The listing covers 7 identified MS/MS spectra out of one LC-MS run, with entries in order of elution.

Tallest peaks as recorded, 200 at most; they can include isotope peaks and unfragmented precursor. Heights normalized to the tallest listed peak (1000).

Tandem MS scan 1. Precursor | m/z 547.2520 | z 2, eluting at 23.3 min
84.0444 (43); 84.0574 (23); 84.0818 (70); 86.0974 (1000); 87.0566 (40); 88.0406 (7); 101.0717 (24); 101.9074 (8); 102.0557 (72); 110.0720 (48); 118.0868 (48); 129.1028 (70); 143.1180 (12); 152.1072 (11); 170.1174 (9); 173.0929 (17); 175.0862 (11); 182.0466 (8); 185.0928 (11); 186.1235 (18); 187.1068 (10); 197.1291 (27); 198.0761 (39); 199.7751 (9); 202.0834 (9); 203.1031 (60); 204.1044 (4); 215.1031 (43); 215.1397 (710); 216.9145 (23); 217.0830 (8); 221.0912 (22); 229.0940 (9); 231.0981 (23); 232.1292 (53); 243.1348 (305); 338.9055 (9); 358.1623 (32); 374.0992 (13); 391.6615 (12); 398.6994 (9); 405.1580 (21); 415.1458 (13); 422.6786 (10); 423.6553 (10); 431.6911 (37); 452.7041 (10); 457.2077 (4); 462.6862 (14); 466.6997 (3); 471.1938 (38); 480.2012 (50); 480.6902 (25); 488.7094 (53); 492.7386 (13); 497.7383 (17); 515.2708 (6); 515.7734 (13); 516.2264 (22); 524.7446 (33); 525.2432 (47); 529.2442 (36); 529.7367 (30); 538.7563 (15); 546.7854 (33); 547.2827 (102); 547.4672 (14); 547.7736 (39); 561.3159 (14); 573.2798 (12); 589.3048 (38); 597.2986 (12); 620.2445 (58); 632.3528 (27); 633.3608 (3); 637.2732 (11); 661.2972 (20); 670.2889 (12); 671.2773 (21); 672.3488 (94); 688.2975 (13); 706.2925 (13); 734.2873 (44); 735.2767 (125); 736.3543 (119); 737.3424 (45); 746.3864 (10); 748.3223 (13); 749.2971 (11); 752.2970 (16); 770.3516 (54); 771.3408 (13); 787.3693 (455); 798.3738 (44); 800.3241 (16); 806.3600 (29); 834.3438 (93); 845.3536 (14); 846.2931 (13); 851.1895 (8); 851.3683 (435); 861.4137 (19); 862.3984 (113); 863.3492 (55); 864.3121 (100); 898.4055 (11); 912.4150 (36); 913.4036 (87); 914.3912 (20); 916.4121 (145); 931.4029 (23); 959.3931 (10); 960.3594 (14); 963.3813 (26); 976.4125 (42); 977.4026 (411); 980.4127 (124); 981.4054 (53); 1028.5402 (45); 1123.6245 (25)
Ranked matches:
1. LEDM[Oxidation]RSNNV 0.99
Chemical formula: C42H72N14O18S
Intensity explained: 60%
From protein: Solute carrier family 26 member 6 (SLC26A6, Q9BXS9)
Protein positions: 617-625
Taxon: Homo sapiens
Precursor neutral mass: 1092.489 Da
Order not shown by the fragments: none
Fragment annotation:
mz,ion
84.0444,imm E-H2O
86.0974,imm L/I
87.0566,imm N
88.0406,imm D
102.0557,imm E
118.0868,y1+
202.0834,SN internal
215.1031,y2-NH3+
215.1397,a2+
229.0940,NN internal
232.1292,y2+
243.1348,b2+
358.1623,b3+
422.6786,b7-H2O++
431.6911,b7++
480.2012,b8-NH3++
488.7094,b8++
589.3048,y5+
597.2986,b5-CH4SO+
661.2972,b5+
736.3543,y6+
748.3223,b6+
787.3693,y7-CH4SO+
798.3738,b7-CH4SO+
834.3438,y7-NH3+
845.3536,b7-NH3+
851.3683,y7+
912.4150,b8-CH4SO+
916.4121,y8-CH4SO+
959.3931,b8-NH3+
963.3813,y8-NH3+
976.4125,b8+
980.4127,y8+

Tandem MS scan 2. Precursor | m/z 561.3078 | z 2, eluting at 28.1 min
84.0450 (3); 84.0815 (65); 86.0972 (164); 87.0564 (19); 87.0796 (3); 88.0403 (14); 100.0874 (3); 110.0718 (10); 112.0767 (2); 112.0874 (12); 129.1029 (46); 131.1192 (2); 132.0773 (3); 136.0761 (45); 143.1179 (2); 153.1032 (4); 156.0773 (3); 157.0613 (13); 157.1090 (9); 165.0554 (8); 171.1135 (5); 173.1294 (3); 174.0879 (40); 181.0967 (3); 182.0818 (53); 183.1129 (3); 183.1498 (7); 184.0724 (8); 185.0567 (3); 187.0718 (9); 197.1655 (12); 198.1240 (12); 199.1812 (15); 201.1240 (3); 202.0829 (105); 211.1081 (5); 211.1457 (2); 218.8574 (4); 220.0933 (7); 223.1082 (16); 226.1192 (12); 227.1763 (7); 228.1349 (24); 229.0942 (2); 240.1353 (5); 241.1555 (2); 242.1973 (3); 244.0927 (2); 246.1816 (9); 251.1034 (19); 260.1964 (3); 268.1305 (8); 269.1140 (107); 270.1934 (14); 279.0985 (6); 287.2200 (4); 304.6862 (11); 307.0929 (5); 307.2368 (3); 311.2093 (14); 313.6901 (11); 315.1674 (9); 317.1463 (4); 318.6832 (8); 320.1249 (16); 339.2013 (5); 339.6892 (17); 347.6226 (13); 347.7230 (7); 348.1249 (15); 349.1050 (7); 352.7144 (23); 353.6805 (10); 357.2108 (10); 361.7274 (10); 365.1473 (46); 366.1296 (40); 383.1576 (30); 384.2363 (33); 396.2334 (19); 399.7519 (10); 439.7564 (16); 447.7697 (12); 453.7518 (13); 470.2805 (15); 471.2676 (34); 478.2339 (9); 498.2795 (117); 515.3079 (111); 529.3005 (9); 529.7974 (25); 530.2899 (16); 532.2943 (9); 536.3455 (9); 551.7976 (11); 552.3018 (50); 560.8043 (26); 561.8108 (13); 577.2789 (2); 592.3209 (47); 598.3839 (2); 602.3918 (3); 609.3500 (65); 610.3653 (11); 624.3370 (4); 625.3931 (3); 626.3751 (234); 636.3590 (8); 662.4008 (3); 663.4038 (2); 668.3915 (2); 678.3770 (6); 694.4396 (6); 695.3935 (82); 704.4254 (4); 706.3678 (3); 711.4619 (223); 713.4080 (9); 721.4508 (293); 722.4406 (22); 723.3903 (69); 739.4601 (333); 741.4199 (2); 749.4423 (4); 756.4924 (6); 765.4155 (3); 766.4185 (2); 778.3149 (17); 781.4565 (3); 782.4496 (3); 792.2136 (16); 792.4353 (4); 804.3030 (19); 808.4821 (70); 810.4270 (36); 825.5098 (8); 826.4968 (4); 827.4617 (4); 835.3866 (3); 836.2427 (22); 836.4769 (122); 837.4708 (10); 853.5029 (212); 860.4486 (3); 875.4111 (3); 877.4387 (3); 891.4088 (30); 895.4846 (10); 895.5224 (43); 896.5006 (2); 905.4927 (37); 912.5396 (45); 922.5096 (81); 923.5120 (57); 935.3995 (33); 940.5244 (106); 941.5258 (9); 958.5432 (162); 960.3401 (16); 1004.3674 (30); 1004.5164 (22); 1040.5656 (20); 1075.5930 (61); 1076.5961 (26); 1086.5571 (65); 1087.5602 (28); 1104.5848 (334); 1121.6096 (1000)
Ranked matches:
1. RLNNKINSY 0.99
Chemical formula: C48H80N16O15
Intensity explained: 55%
From protein: Midasin (MDN1, Q9NU22)
Protein positions: 2183-2191
Taxon: Homo sapiens
Precursor neutral mass: 1120.601 Da
Order not shown by the fragments: R1-L2
Fragment annotation:
mz,ion
84.0815,imm K-NH3
86.0972,imm L/I
87.0564,imm N
112.0874,imm R-NH3
136.0761,imm Y
182.0818,y1+
242.1973,a2+
251.1034,y2-H2O+
269.1140,y2+
270.1934,b2+
304.6862,b5-H2O++
313.6901,b5++
315.1674,INS internal
365.1473,y3-H2O+
366.1296,y3-NH3+
383.1576,y3+
384.2363,b3+
478.2339,y4-H2O+
498.2795,b4+
552.3018,prec-H2O++
598.3839,a5+
609.3500,b5-NH3+
624.3370,y5+
626.3751,b5+
711.4619,a6+
721.4508,b6-H2O+
739.4601,b6+
825.5098,a7+
836.4769,b7-NH3+
853.5029,b7+
1121.6096,prec+

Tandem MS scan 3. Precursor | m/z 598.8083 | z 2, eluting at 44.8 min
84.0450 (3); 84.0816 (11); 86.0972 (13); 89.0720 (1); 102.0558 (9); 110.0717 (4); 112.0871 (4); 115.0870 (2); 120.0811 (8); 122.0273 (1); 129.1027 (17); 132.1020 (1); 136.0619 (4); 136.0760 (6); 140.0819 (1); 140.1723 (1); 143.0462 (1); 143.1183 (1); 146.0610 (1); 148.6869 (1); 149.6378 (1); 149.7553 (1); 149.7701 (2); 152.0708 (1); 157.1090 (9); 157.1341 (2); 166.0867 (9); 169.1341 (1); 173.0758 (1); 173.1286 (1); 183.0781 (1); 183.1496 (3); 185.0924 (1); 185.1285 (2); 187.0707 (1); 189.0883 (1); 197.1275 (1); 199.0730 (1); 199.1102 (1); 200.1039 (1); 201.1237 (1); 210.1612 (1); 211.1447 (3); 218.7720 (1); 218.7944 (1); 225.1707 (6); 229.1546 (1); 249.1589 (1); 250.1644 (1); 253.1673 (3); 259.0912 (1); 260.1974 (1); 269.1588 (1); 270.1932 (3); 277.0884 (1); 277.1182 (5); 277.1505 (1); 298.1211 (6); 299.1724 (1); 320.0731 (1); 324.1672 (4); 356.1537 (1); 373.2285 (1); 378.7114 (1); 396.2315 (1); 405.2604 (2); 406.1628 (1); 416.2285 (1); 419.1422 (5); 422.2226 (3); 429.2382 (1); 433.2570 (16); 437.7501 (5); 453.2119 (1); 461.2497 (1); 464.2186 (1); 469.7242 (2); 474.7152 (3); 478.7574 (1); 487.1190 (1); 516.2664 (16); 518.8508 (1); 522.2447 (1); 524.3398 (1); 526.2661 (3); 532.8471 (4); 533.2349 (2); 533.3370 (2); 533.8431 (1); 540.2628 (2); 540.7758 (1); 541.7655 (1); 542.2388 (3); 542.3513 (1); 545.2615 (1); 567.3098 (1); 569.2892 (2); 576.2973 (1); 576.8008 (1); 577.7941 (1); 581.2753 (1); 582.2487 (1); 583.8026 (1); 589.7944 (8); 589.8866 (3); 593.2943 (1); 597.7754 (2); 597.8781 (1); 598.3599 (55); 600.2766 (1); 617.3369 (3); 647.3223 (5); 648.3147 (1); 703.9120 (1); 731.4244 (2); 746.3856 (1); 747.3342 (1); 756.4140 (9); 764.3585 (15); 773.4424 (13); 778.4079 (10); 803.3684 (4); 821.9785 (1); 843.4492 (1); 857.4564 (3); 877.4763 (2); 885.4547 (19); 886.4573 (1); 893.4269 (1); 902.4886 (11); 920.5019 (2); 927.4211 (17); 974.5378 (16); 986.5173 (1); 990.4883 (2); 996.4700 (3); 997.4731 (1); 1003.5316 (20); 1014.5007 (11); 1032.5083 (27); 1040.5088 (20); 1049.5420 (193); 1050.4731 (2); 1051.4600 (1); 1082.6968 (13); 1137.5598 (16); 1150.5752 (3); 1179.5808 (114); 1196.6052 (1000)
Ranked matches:
1. RLYPSREEF 0.90
Chemical formula: C54H81N15O16
Intensity explained: 64%
From protein: Transcription initiation factor TFIID subunit 1 (TAF1, P21675)
Protein positions: 1458-1466
Taxon: Homo sapiens
Precursor neutral mass: 1195.602 Da
Order not shown by the fragments: P4-S5
Fragment annotation:
mz,ion
84.0450,imm E-H2O
86.0972,imm L/I
102.0558,imm E
112.0871,imm R-NH3
120.0811,imm F
136.0760,imm Y
166.0867,y1+
253.1673,b2-NH3+
270.1932,b2+
277.1182,y2-H2O+
378.7114,b6-NH3++
405.2604,a3+
406.1628,y3-H2O+
416.2285,b3-NH3+
433.2570,b3+
464.2186,y7++
516.2664,b8++
617.3369,b5+
747.3342,y6-NH3+
756.4140,b6-NH3+
764.3585,y6+
773.4424,b6+
885.4547,b7-NH3+
886.4573,b7-NH3+ 13C
902.4886,b7+
927.4211,y7+
1014.5007,b8-NH3+
1040.5088,y8+
1196.6052,prec+

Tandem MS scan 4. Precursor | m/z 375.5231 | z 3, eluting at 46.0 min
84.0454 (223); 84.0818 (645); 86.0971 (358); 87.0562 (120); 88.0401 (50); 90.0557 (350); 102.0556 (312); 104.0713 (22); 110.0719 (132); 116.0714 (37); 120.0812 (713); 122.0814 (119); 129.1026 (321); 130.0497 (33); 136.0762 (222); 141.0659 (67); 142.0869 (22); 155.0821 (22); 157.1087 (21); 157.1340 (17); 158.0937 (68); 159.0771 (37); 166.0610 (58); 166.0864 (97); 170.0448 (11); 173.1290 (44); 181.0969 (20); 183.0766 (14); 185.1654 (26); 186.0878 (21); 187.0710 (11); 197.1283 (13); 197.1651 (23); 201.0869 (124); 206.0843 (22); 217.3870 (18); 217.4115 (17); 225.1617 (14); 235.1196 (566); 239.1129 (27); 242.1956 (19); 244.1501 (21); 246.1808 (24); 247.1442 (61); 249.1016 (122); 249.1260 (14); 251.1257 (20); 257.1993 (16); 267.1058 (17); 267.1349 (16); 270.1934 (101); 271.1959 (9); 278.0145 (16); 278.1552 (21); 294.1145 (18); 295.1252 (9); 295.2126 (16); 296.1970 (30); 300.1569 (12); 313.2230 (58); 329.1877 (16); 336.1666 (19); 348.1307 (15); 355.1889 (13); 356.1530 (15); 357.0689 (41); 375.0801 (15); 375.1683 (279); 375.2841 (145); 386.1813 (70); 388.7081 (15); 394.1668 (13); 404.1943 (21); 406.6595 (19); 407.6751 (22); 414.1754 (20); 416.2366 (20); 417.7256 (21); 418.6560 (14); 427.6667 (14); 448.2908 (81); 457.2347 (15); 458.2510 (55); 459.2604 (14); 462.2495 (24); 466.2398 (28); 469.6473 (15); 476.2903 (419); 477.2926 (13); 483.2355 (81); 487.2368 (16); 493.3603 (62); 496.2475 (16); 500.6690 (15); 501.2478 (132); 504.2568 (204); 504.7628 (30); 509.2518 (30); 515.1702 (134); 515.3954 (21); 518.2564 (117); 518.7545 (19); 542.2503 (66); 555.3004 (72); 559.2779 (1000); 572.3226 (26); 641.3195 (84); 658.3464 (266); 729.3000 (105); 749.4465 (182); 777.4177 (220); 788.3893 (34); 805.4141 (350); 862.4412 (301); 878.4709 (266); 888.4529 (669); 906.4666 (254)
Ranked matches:
1. RRMDVFTEA 0.99
Chemical formula: C47H77N15O15S
Intensity explained: 43%
From protein: Conserved oligomeric Golgi complex subunit 8 (COG8, Q96MW5)
Protein positions: 233-241
Taxon: Homo sapiens
Precursor neutral mass: 1123.547 Da
Order not shown by the fragments: M3-D4
Fragment annotation:
mz,ion
84.0454,imm E-H2O
88.0401,imm D
90.0557,y1+
102.0556,imm E
120.0812,imm F
157.1087,b2++
201.0869,y2-H2O+
509.2518,b8-H2O++
518.2564,b8++
518.7545,b8++ 13C
542.2503,b4-NH3+
559.2779,b4+
641.3195,b5-NH3+
658.3464,b5+
777.4177,a6+
788.3893,b6-NH3+
805.4141,b6+
878.4709,a7+
888.4529,b7-H2O+
906.4666,b7+

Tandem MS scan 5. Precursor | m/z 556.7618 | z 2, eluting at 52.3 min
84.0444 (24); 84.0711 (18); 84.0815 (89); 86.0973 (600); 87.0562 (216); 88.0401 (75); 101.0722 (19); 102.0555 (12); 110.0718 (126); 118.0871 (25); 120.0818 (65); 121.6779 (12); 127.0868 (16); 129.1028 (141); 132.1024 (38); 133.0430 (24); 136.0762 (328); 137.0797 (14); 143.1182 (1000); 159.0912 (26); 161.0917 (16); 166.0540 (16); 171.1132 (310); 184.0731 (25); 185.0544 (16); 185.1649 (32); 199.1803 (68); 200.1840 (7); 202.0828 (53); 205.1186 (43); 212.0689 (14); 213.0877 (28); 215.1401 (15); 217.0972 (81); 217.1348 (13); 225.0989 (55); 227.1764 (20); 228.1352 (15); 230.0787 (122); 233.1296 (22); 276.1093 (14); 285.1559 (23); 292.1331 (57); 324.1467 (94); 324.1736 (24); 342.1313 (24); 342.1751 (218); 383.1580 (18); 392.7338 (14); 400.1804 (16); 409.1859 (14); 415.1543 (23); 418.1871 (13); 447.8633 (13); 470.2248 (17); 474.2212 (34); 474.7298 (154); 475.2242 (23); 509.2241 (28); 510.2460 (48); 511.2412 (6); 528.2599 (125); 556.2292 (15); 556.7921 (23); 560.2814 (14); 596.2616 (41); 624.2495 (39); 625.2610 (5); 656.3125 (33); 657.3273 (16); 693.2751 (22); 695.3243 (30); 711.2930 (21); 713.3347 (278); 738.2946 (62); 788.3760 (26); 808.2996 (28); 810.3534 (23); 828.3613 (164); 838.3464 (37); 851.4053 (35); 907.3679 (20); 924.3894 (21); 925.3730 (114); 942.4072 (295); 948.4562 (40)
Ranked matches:
1. GLNDGQWHSV 0.99
Chemical formula: C48H69N15O16
Intensity explained: 68%
Precursor neutral mass: 1111.509 Da
Order not shown by the fragments: G1-L2
Fragment annotation:
mz,ion
84.0444,imm Q-NH3
86.0973,imm L/I
87.0562,imm N
88.0401,imm D
101.0722,imm Q
110.0718,imm H
118.0871,y1+
143.1182,a2+
159.0912,imm W
171.1132,b2+
202.0828,ND-CO internal
205.1186,y2+
225.0989,HS internal
228.1352,LN internal
230.0787,ND internal
285.1559,b3+
324.1467,WH internal
342.1751,y3+
383.1580,b4-NH3+
400.1804,b4+
415.1543,NDGQ internal
509.2241,GQWH internal
510.2460,y4-H2O+
528.2599,y4+
656.3125,y5+
695.3243,y6-H2O+
713.3347,y6+
810.3534,y7-H2O+
828.3613,y7+
924.3894,y8-H2O+
925.3730,y8-NH3+
942.4072,y8+

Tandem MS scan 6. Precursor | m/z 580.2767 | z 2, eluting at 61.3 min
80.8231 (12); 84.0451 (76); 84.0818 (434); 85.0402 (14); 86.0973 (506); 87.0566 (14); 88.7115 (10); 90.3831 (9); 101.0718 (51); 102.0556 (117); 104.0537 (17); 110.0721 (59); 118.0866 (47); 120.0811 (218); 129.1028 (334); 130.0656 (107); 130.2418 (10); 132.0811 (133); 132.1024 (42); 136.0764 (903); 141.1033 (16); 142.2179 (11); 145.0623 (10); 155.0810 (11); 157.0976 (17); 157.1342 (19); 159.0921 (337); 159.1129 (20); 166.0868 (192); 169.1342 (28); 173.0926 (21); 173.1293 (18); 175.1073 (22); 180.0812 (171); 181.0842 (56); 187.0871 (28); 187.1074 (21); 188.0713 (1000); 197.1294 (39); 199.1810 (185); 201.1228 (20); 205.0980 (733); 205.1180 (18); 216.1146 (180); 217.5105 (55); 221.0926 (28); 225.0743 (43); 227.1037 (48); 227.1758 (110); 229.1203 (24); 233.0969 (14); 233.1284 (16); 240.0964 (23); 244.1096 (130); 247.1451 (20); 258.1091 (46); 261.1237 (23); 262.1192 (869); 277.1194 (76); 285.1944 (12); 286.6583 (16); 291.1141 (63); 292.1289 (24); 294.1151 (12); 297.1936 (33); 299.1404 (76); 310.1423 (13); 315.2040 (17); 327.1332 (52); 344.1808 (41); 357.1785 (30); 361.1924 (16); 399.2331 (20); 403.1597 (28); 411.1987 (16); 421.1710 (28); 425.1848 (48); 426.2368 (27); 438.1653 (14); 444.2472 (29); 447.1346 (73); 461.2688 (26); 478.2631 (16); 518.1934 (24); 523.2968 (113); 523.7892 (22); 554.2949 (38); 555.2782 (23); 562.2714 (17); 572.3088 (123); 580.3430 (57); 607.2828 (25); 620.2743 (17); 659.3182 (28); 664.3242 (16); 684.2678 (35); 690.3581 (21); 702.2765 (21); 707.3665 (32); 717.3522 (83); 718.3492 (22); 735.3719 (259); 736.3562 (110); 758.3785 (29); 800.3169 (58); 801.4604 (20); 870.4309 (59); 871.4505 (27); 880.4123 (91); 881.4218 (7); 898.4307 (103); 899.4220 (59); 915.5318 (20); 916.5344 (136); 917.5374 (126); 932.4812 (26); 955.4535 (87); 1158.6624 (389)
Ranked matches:
1. KSVEQYYGW 0.99
Chemical formula: C55H74N12O16
Intensity explained: 44%
From protein: YEATS domain-containing protein 2 (YEATS2, Q9ULM3)
Protein positions: 1177-1185
Taxon: Homo sapiens
Precursor neutral mass: 1158.539 Da
Order not shown by the fragments: K1-V3
Fragment annotation:
mz,ion
84.0451,imm E-H2O
84.0818,imm K-NH3
101.0718,imm Q
102.0556,imm E
136.0764,imm Y
159.0921,imm W
187.0871,y1-H2O+
205.0980,y1+
244.1096,y2-H2O+
262.1192,y2+
286.6583,b5++
297.1936,b3-H2O+
315.2040,b3+
357.1785,VEQ internal
403.1597,EQY-H2O internal
421.1710,EQY internal
425.1848,y3+
426.2368,b4-H2O+
444.2472,b4+
554.2949,b5-H2O+
555.2782,b5-NH3+
572.3088,b5+
717.3522,b6-H2O+
718.3492,b6-H2O+ 13C
735.3719,b6+
880.4123,b7-H2O+
881.4218,b7-H2O+ 13C
898.4307,b7+
955.4535,b8+

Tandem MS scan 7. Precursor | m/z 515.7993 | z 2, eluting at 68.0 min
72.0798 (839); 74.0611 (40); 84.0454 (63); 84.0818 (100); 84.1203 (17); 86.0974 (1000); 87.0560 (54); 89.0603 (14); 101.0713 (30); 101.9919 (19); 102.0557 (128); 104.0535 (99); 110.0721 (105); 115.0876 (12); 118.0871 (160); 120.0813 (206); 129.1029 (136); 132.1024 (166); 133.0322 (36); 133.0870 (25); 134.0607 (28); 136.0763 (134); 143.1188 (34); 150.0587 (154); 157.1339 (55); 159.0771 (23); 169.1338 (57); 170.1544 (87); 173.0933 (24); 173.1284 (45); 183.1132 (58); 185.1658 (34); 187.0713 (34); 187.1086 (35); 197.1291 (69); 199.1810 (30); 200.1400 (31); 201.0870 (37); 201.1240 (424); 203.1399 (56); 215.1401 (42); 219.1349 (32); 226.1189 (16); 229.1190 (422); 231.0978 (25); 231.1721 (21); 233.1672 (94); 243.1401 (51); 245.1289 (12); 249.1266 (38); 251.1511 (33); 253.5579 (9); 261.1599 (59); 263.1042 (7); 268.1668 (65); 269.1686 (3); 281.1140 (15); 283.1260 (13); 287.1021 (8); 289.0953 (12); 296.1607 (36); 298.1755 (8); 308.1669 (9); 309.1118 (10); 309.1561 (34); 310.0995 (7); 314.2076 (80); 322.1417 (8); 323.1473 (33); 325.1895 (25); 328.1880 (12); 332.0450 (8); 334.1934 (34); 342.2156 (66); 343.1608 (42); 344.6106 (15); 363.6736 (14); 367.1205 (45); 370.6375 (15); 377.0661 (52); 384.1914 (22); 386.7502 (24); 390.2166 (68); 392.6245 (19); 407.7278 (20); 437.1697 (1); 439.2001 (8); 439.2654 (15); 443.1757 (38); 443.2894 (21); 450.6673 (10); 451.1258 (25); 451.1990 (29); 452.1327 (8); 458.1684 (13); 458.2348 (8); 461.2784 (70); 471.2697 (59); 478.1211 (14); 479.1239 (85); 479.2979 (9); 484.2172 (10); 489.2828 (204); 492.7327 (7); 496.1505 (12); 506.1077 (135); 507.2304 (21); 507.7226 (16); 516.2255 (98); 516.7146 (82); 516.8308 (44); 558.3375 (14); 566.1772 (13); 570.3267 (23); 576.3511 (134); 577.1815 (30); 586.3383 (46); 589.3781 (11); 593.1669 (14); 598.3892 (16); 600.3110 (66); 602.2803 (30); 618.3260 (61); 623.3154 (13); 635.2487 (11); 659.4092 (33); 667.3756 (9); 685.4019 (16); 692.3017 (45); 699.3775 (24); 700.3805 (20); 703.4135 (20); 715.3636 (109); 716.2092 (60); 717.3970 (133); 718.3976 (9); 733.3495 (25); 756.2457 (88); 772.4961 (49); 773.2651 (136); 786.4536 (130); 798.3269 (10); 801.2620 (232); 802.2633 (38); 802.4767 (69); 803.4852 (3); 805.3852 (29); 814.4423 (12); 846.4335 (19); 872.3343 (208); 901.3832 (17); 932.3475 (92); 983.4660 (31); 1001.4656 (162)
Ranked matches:
1. VEVNKFPVV 0.98
Chemical formula: C49H79N11O13
Intensity explained: 35%
From protein: Gephyrin (GPHN, Q9NQX3)
Protein positions: 493-501
Taxon: Homo sapiens
Precursor neutral mass: 1029.584 Da
Order not shown by the fragments: V1-E2
Fragment annotation:
mz,ion
72.0798,imm V
84.0454,imm E-H2O
84.0818,imm K-NH3
87.0560,imm N
102.0557,imm E
118.0871,y1+
120.0813,imm F
201.1240,a2+
229.1190,b2+
314.2076,y3+
328.1880,b3+
342.2156,VNK internal
343.1608,EVN internal
390.2166,NKF internal
407.7278,b7++
461.2784,y4+
489.2828,VNKF internal
570.3267,b5+
589.3781,y5+
699.3775,b6-H2O+
700.3805,b6-H2O+ 13C
703.4135,y6+
717.3970,b6+
718.3976,b6+ 13C
786.4536,a7+
802.4767,y7+
803.4852,y7+ 13C
814.4423,b7+

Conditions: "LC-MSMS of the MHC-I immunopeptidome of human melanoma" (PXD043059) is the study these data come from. The material is from Homo sapiens. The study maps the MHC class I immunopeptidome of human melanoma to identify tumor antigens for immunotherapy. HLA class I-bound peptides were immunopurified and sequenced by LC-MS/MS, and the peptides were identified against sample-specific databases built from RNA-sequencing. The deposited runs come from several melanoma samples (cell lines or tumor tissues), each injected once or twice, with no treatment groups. Sample conditions: extract: MHC class I immunoprecipitated peptides. A protease was not used on the sample before the peptides were measured. Tandem mass spectra were obtained on orbitrap.